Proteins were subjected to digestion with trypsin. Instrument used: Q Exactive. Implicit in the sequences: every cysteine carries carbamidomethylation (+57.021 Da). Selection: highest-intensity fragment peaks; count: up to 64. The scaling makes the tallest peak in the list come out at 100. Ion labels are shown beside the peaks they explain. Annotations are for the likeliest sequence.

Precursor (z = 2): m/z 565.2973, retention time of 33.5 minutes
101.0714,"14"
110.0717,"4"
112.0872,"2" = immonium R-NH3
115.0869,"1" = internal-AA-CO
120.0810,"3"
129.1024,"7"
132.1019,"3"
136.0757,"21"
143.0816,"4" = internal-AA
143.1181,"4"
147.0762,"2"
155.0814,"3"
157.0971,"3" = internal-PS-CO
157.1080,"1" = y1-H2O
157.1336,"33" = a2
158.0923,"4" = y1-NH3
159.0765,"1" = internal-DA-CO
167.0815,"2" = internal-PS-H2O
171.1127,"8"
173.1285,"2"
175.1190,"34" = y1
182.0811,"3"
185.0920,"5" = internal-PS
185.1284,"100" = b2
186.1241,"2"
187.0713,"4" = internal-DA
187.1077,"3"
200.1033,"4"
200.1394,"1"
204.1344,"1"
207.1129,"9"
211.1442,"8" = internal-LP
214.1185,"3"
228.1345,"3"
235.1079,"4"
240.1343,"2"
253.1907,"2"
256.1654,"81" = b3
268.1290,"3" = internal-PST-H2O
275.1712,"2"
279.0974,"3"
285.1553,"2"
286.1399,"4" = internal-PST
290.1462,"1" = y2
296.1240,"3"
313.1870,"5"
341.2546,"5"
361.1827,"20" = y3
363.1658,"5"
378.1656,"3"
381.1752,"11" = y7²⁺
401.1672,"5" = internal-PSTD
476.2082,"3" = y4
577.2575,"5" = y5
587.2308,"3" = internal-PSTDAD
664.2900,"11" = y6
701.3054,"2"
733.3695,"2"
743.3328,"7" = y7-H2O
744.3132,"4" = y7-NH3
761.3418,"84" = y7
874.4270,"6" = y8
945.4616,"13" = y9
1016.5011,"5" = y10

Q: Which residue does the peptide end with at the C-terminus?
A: Arginine (R)

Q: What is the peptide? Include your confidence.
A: IAALPSTDADR, probability 99%

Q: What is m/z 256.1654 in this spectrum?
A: Assignment for m/z 256.1654: b3, i.e. the first 3 residues (IAA), charge 1+.

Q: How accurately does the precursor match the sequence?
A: Taking 565.2960 as the calculated m/z, the error equals +2.3 ppm.

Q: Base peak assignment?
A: m/z 185.1284 is b2: the first 2 residues (IA), charge 1+.